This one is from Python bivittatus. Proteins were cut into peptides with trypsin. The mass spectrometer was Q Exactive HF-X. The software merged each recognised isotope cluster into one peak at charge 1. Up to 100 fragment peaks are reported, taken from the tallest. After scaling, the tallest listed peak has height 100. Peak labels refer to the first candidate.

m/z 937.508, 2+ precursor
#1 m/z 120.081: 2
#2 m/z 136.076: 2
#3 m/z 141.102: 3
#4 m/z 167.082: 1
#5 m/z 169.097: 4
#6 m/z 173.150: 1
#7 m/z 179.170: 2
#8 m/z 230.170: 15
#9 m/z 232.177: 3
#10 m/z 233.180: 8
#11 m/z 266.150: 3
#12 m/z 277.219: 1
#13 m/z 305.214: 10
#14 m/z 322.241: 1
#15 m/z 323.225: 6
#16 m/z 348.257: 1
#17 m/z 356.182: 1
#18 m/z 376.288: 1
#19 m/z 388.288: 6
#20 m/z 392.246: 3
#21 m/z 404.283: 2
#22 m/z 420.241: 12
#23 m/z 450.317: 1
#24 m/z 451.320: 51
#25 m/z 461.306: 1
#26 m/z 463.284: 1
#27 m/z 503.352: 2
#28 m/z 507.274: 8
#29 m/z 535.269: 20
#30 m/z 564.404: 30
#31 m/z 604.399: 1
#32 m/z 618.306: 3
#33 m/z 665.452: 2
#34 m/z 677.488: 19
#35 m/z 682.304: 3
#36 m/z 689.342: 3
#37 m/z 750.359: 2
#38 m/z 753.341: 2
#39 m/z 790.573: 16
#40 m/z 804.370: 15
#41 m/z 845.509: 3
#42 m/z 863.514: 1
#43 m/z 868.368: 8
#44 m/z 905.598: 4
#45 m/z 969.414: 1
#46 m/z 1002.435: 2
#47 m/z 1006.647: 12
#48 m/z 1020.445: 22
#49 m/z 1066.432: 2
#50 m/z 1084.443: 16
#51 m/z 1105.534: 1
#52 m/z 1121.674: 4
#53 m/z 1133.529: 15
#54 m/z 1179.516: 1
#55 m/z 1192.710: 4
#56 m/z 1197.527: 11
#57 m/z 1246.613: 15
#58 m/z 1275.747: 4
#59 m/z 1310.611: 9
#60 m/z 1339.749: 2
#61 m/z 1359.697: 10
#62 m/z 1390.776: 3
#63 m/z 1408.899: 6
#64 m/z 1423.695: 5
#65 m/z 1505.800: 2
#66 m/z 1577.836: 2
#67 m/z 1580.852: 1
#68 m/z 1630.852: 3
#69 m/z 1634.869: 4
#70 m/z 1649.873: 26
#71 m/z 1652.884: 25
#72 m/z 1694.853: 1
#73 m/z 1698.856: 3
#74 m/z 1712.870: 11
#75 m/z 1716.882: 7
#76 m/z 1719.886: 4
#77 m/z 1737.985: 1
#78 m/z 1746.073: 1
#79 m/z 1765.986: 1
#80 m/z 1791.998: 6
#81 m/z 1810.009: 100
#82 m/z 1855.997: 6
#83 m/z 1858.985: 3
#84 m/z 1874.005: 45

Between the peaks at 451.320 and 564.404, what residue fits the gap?
The residue mass of leucine or isoleucine (L/I) is 113.084, which matches the gap of 113.084.

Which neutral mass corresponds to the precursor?
(m/z − 1.00728) × 2 = 1873.001 Da.

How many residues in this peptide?
The peptide has 11 residues.

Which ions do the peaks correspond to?
whole tag: 305.214
a1: 392.246
b1: 420.241
y1: 451.320
a2: 507.274
b2: 535.269
y2: 564.404
b3-CH4SO: 618.306
y3: 677.488
b3: 682.304
b4-CH4SO: 689.342
b4: 753.341
y4: 790.573
b5-CH4SO: 804.370
b5: 868.368
y5: 905.598
b6: 969.414
y6: 1006.647
b7-CH4SO: 1020.445
b7-H2O: 1066.432
b7: 1084.443
y7: 1121.674
b8-CH4SO: 1133.529
b8-H2O: 1179.516
y8: 1192.710
b8: 1197.527
b9-CH4SO: 1246.613
y9-CH4SO: 1275.747
b9: 1310.611
y9: 1339.749
b10-CH4SO: 1359.697
y10-CH4SO: 1390.776
b10: 1423.695
p: 1874.005

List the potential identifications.
[+304.2071]-DDM[+15.9949]ADTDIIIK[+304.2071] [confident, 99%]

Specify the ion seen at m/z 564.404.
Peak m/z 564.404 -> y2: the last 2 residues (IK), charge 1+.